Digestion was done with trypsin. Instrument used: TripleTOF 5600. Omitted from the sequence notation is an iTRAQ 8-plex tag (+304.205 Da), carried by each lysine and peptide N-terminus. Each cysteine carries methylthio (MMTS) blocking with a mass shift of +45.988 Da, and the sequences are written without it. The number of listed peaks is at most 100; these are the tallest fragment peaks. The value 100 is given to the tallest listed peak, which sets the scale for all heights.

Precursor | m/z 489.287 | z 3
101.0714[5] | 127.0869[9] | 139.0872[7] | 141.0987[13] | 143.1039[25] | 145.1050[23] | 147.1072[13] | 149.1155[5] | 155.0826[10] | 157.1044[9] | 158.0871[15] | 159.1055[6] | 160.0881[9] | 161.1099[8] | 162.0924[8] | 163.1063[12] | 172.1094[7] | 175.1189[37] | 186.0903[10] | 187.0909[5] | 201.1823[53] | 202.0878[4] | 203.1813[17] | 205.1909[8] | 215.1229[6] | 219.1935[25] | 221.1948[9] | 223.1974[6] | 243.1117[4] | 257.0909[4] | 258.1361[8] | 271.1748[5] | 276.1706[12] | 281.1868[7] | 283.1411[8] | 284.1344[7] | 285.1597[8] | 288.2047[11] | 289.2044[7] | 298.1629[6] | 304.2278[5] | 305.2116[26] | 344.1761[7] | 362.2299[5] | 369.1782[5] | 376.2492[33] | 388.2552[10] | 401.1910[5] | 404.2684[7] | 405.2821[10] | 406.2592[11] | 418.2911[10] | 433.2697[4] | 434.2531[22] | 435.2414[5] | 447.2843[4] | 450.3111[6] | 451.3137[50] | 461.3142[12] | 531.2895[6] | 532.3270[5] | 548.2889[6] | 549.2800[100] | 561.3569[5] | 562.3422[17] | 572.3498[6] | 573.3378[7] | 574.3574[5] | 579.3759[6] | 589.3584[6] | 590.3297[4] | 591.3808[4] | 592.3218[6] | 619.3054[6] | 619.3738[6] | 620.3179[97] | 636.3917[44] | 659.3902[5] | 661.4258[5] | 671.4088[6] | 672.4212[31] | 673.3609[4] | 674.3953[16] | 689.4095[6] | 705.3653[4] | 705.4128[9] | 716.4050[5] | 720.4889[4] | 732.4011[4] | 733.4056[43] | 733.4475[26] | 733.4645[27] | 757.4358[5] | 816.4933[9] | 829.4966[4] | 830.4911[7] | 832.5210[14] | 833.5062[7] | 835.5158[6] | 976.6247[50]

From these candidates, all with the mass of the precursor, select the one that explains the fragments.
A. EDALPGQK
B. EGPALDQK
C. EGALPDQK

Select A (EDALPGQK). b and y ion matches: 8 for A, 3 for B and 3 for C.

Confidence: 99%
Annotation:
101.07	immonium Q
283.14	PGQ internal
305.21	cleaved tag
406.26	a1
434.25	b1
451.31	y1
549.28	b2
562.34	y2-NH3
579.38	y2
592.32	a3
619.37	y3-NH3
620.32	b3
636.39	y3
733.41	b4
733.45	y4
829.50	y5-NH3